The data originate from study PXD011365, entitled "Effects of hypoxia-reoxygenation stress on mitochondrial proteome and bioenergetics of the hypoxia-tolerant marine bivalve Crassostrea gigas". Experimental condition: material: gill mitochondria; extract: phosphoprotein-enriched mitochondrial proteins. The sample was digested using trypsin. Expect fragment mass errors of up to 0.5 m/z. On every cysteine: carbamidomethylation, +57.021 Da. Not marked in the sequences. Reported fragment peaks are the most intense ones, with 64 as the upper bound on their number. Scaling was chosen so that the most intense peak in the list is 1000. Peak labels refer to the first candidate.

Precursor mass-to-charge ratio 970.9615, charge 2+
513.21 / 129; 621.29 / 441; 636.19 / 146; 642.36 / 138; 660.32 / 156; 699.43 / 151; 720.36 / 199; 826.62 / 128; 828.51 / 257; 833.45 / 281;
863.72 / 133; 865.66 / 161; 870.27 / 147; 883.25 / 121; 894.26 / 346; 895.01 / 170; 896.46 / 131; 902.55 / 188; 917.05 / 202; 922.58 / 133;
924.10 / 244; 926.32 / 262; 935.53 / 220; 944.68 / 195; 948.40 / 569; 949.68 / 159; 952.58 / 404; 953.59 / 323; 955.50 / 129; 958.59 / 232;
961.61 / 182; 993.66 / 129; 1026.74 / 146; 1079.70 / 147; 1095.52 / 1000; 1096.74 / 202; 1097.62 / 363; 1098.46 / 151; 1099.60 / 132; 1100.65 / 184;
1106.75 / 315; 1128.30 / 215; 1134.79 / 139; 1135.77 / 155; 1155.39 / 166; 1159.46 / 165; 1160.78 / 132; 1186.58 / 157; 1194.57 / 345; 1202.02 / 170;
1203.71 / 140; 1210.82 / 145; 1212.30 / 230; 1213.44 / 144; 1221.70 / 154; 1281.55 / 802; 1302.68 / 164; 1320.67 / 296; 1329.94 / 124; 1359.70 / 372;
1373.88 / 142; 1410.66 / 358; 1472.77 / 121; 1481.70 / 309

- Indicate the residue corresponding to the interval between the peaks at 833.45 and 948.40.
  It works out to 114.95, which fits aspartate (D) (residue mass 115.03).

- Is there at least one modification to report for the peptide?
  No, nothing to report.

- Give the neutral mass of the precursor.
  1939.908 Da, obtained as 2 × (m/z − 1.00728).

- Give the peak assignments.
  y9+ = 1095.52, y11+ = 1281.55, y8+ = 948.40, y5+ = 621.29, y12+ = 1410.66, y10+ = 1194.57, y13+ = 1481.70, b13+ = 1320.67, y7+ = 833.45, y6+ = 720.36, b13-H2O+ = 1302.68, b7+ = 660.32, b12+ = 1221.70, b7-H2O+ = 642.36, b6-H2O+ = 513.21

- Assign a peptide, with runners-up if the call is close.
  #1 SGMLAAESVFDLVTDEEK - 0.99

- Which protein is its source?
  Electron transfer flavoprotein-ubiquinone oxidoreductase (A0A8W8LAQ8), residues 400 to 417; the same sequence is also encoded elsewhere (other genes: 4).